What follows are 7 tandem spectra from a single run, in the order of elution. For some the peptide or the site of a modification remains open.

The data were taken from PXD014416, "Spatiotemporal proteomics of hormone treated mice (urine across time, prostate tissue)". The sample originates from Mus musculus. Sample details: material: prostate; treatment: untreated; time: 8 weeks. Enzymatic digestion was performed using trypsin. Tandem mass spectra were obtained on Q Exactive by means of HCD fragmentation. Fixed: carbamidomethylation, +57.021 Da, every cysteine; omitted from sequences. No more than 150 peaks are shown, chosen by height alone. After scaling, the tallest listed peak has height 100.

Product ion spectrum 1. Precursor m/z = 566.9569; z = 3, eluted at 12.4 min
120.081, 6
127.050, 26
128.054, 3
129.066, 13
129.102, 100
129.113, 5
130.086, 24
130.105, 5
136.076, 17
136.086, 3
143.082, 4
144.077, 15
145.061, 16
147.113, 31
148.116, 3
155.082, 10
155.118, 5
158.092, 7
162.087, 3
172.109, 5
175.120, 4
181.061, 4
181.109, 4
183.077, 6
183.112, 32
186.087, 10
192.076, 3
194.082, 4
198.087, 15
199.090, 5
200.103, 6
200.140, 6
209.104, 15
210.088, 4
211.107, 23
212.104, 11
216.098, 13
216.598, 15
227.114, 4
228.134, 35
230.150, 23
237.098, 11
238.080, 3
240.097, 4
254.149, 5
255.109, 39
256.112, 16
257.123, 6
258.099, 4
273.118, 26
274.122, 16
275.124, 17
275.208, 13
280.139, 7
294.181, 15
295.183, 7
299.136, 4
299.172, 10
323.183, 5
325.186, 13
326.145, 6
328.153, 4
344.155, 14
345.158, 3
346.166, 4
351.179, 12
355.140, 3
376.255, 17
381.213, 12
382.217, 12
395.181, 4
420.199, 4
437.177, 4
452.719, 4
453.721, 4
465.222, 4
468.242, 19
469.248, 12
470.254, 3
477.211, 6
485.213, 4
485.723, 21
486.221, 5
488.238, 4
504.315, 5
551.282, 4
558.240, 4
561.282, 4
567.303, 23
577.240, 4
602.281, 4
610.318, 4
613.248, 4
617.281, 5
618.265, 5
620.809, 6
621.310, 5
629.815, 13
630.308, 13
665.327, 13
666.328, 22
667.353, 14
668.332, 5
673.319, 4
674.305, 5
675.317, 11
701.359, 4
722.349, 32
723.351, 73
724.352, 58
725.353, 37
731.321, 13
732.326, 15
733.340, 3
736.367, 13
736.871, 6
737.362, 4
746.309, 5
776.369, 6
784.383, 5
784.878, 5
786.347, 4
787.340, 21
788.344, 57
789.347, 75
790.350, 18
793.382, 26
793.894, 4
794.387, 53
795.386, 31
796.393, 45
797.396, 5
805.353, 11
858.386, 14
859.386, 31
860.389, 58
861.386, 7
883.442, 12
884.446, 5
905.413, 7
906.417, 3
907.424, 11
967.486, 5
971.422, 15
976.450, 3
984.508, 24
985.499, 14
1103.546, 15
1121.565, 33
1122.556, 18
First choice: LNAAAHHTSEYQTKK (almost certain)
Monoisotopic mass: 1697.8485 Da | Bonds covered: 12 of 14 | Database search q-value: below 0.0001 | From protein: Protein-glutamine gamma-glutamyltransferase 4 (Tgm4, Q8BZH1)
Peak identities: 129.102 (y1-H2O), 130.086 (y1-NH3), 130.105 (y1-H2O 13C), 136.076 (Y immonium), 147.113 (y1), 148.116 (y1 13C), 200.140 (a2), 211.107 (b2-NH3), 228.134 (b2), 257.123 (internal NAA), 275.208 (y2), 280.139 (internal AAH), 299.172 (b3), 325.186 (y5-H2O²⁺), 326.145 (internal HTS), 351.179 (internal AAAH), 376.255 (y3), 504.315 (y4), 561.282 (y9²⁺), 620.809 (y10-H2O²⁺), 621.310 (y10-H2O²⁺ 13C), 629.815 (y10²⁺), 665.327 (y11²⁺), 736.367 (y13²⁺), 736.871 (y13²⁺ 13C), 784.383 (y14-H2O²⁺), 784.878 (y14-NH3²⁺), 793.382 (y14²⁺), 883.442 (y7), 884.446 (y7 13C), 967.486 (y8-NH3), 984.508 (y8), 1103.546 (y9-H2O), 1121.565 (y9)

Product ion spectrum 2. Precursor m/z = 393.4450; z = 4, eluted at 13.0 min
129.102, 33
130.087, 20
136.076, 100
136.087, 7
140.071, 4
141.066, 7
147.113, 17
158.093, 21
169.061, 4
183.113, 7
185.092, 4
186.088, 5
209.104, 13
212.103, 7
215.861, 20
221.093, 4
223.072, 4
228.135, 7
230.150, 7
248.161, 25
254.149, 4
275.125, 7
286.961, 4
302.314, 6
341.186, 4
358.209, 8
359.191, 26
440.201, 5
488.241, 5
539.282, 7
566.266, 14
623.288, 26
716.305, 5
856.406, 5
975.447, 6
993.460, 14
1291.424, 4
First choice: LNAAAHHTSEYQTK (highly likely)
Monoisotopic mass: 1569.7536 Da | Bonds covered: 6 of 13 | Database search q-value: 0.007 | From protein: Protein-glutamine gamma-glutamyltransferase 4 (Tgm4, Q8BZH1)
Peak identities: 129.102 (y1-H2O), 130.087 (y1-NH3), 136.076 (Y immonium), 147.113 (y1), 158.093 (internal NA-CO), 186.088 (internal NA), 209.104 (internal AH), 228.135 (b2), 230.150 (y2-H2O), 248.161 (y2), 275.125 (internal HH), 358.209 (y3-H2O), 359.191 (y3-NH3), 539.282 (y4), 856.406 (y7), 975.447 (y8-H2O), 993.460 (y8)

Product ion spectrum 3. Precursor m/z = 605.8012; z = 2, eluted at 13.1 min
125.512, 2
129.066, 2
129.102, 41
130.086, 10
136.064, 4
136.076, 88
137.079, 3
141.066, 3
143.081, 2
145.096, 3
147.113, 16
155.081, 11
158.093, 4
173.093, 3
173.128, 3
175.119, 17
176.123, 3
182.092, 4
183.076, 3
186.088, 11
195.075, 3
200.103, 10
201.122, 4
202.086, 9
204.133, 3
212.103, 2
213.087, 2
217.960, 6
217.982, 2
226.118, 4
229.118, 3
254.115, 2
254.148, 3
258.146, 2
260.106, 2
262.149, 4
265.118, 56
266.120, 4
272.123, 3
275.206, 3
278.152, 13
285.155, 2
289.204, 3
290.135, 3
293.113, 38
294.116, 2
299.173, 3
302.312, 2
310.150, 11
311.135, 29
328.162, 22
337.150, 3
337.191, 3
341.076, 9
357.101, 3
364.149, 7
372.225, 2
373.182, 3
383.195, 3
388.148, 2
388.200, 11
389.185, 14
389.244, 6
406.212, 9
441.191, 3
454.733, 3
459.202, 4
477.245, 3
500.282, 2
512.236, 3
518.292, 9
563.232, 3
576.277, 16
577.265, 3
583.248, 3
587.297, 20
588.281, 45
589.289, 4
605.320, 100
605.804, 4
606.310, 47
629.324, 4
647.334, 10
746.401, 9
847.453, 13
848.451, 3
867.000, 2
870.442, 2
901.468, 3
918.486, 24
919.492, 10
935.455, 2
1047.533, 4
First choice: YEATVEENKK (almost certain)
Monoisotopic mass: 1209.5877 Da | Bonds covered: 8 of 9 | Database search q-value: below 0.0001 | From protein: c-Myc-binding protein (Mycbp, Q9EQS3)
Peak identities: 129.102 (y1-H2O), 130.086 (y1-NH3), 136.076 (Y immonium), 137.079 (Y immonium 13C), 145.096 (internal AT-CO), 147.113 (y1), 155.081 (internal AT-H2O), 173.093 (internal AT), 173.128 (internal TV-CO), 201.122 (internal TV), 229.118 (internal VE), 265.118 (a2), 266.120 (a2 13C), 275.206 (y2), 293.113 (b2), 294.116 (b2 13C), 364.149 (b3), 372.225 (y3-NH3), 500.282 (y4-H2O), 518.292 (y4), 629.324 (y5-H2O), 647.334 (y5), 746.401 (y6), 847.453 (y7), 848.451 (y7 13C), 901.468 (y8-NH3), 918.486 (y8), 919.492 (y8 13C), 1047.533 (y9)

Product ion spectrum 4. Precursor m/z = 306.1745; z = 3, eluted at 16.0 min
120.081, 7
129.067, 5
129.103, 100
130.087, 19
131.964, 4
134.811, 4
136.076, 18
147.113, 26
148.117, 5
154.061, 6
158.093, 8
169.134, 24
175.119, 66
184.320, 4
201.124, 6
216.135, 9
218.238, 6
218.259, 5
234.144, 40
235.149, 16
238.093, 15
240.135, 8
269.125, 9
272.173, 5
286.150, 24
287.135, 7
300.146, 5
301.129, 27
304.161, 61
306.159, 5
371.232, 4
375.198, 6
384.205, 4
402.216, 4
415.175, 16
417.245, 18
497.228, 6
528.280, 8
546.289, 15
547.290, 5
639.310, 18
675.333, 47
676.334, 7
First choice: KIEEIER (more likely than not) or LKEEIER (less likely)
Peak identities (first sequence): 158.093 (y1-NH3), 175.119 (y1), 286.150 (y2-H2O), 287.135 (y2-NH3), 304.161 (y2), 371.232 (b3), 417.245 (y3), 528.280 (y4-H2O), 546.289 (y4), 547.290 (y4 13C), 675.333 (y5), 676.334 (y5 13C)

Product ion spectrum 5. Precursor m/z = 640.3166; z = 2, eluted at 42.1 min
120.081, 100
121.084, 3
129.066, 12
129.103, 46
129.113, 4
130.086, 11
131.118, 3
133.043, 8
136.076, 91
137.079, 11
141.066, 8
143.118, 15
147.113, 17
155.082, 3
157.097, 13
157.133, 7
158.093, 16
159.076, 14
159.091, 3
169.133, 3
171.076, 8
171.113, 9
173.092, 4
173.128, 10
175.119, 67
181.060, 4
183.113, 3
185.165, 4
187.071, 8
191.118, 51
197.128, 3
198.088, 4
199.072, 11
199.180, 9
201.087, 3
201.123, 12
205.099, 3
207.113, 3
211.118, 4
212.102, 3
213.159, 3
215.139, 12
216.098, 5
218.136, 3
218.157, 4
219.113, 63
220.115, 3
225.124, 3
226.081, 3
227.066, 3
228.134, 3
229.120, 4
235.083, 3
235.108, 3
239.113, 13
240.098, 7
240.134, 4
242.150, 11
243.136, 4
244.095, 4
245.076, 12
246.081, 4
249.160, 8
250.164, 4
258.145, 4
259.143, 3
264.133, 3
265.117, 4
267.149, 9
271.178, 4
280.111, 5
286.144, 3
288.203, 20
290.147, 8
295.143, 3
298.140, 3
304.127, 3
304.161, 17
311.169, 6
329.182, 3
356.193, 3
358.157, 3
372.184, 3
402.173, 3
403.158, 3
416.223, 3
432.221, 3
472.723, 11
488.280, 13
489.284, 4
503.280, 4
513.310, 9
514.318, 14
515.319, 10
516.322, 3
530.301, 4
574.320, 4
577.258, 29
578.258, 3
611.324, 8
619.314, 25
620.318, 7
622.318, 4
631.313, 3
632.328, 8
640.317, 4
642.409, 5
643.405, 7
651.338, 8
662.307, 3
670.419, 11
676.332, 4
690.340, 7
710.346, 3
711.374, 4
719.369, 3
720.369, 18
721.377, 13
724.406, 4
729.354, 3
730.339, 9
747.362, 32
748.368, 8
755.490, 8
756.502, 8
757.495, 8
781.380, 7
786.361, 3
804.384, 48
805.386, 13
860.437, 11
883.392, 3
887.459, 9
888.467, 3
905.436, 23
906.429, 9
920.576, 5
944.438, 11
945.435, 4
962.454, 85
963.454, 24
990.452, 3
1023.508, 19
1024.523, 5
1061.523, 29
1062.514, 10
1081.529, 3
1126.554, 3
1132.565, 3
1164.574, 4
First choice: FAVGTGGLGSEER (almost certain)
Monoisotopic mass: 1278.6204 Da | Bonds covered: 10 of 12 | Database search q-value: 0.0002 | From protein: Beta-1,3-galactosyltransferase 6 (B3galt6, Q91Z92)
Peak identities: 120.081 (F immonium), 121.084 (F immonium 13C), 129.103 (internal VG-CO), 129.113 (R immonium), 141.066 (internal GT-H2O), 143.118 (internal AV-CO), 157.097 (internal VG), 158.093 (y1-NH3), 159.076 (internal GT), 171.113 (internal AV), 175.119 (y1), 191.118 (a2), 198.088 (internal GTG-H2O), 216.098 (internal GTG), 219.113 (b2), 220.115 (b2 13C), 228.134 (internal AVG), 240.134 (internal VGT-H2O), 258.145 (internal VGT), 304.161 (y2), 329.182 (internal AVGT), 472.723 (y10-H2O²⁺), 577.258 (y5), 578.258 (y5 13C), 631.313 (parent-H2O²⁺), 640.317 (parent²⁺), 690.340 (y6), 729.354 (y7-H2O), 730.339 (y7-NH3), 747.362 (y7), 748.368 (y7 13C), 804.384 (y8), 805.386 (y8 13C), 905.436 (y9), 944.438 (y10-H2O), 945.435 (y10-H2O 13C), 962.454 (y10), 963.454 (y10 13C), 1061.523 (y11), 1132.565 (y12)

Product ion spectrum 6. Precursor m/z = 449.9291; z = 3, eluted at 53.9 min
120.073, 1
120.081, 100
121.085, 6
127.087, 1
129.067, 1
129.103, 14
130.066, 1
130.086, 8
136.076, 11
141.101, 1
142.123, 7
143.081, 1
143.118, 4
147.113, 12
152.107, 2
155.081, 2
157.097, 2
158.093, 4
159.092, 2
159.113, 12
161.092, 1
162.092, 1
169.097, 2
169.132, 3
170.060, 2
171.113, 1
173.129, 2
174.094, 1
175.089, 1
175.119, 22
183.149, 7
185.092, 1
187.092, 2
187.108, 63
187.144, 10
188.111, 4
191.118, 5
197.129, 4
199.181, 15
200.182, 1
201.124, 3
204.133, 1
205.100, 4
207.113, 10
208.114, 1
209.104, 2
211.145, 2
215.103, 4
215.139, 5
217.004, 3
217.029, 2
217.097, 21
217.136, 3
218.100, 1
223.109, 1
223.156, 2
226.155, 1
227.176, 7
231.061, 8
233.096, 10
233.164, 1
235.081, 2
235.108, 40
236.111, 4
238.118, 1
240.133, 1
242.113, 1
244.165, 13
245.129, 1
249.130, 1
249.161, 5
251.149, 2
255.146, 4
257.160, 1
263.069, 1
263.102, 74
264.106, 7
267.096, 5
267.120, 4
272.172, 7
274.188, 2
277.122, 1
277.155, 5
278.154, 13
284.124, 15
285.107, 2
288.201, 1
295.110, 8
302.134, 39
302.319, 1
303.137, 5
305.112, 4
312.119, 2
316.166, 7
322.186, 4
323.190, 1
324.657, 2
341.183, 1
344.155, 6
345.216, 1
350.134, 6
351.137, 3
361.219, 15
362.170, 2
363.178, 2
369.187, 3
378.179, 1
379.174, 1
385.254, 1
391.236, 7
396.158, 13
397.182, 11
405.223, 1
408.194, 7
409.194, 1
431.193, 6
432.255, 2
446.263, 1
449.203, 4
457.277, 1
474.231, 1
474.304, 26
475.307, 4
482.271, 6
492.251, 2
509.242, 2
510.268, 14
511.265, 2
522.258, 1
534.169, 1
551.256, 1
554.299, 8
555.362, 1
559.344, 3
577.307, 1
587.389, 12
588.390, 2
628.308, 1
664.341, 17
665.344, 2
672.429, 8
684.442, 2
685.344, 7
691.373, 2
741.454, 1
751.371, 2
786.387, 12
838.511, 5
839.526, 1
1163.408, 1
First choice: STAHLPGPLLSVR (almost certain)
Monoisotopic mass: 1346.7670 Da | Bonds covered: 9 of 12 | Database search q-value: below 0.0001 | From protein: Rho guanine nucleotide exchange factor 10-like protein (Arhgef10l, A2AWP8)
Peak identities: 158.093 (y1-NH3), 161.092 (a2), 175.119 (y1), 242.113 (b3-H2O), 257.160 (y2-NH3), 274.188 (y2), 361.219 (y3), 369.187 (a4), 379.174 (b4-H2O), 397.182 (b4), 457.277 (y4-NH3), 474.304 (y4), 475.307 (y4 13C), 482.271 (a5), 492.251 (b5-H2O), 510.268 (b5), 587.389 (y5), 588.390 (y5 13C), 664.341 (b7), 665.344 (b7 13C), 684.442 (y6), 741.454 (y7), 838.511 (y8)
Likely interfering peptide: LLLITTPK/2 at m/z 449.80, with 147.113 (y1), 227.176 (b2), 244.165 (y2), 345.216 (y3), 446.263 (y4), 559.344 (y5), 672.429 (y6)

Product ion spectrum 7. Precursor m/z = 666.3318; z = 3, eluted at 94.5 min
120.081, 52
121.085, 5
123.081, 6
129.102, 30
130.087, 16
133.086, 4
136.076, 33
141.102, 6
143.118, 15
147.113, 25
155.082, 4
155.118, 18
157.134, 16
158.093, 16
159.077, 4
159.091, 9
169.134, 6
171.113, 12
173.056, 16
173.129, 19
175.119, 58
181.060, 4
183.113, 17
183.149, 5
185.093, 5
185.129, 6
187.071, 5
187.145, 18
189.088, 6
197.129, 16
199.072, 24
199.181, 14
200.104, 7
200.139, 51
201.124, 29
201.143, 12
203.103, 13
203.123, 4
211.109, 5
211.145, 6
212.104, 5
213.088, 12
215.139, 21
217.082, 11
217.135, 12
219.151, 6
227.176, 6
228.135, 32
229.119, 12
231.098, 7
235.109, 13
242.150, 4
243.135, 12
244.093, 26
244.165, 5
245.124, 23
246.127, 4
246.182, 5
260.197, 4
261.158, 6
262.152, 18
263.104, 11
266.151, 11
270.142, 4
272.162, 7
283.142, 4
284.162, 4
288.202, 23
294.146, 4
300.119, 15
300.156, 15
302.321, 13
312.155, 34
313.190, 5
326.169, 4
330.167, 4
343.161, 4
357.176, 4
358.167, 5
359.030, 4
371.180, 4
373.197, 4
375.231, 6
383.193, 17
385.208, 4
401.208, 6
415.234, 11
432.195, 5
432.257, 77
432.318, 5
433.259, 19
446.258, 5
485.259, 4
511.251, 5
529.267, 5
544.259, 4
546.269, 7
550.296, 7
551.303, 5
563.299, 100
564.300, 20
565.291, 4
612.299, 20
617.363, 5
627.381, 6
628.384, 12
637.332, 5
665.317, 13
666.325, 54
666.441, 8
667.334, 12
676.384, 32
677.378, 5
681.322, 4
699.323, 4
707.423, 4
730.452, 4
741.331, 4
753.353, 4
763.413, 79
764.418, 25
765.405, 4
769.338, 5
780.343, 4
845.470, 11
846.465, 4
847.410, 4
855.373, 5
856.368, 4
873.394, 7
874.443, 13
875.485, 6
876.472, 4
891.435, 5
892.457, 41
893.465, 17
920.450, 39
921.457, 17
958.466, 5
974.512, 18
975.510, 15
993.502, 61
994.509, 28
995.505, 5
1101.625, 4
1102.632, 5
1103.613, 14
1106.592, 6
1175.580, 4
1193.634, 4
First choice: ESLAQTSSSITESLMGISR (almost certain)
Monoisotopic mass: 1995.9783 Da | Bonds covered: 15 of 18 | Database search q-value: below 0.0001 | From protein: Vesicle transport protein SEC20 (Bnip1, Q6QD59)
Peak identities: 143.118 (internal GI-CO), 157.134 (internal LA-CO), 158.093 (y1-NH3), 171.113 (internal GI), 173.129 (internal SL-CO), 175.119 (y1), 183.113 (internal SL-H2O), 185.129 (internal LA), 187.145 (internal IT-CO), 189.088 (a2), 197.129 (internal IT-H2O), 199.072 (b2-H2O), 200.104 (internal AQ), 201.124 (internal SL), 203.103 (internal TE-CO), 213.088 (internal TE-H2O), 215.139 (internal IT), 217.082 (b2), 231.098 (internal TE), 245.124 (y2-NH3), 246.127 (y2-NH3 13C), 262.152 (y2), 272.162 (internal SLA), 312.155 (b3-H2O), 313.190 (internal LAQ), 330.167 (b3), 375.231 (y3), 383.193 (b4-H2O), 401.208 (b4), 415.234 (y4-NH3), 432.257 (y4), 433.259 (y4 13C), 511.251 (b5-H2O), 529.267 (b5), 546.269 (y5-NH3), 563.299 (y5), 564.300 (y5 13C), 612.299 (b6-H2O), 676.384 (y6), 699.323 (b7-H2O), 763.413 (y7), 764.418 (y7 13C), 873.394 (b9-H2O), 874.443 (y8-H2O), 892.457 (y8), 893.465 (y8 13C), 993.502 (y9), 994.509 (y9 13C), 995.505 (y9 13C2), 1106.592 (y10), 1193.634 (y11)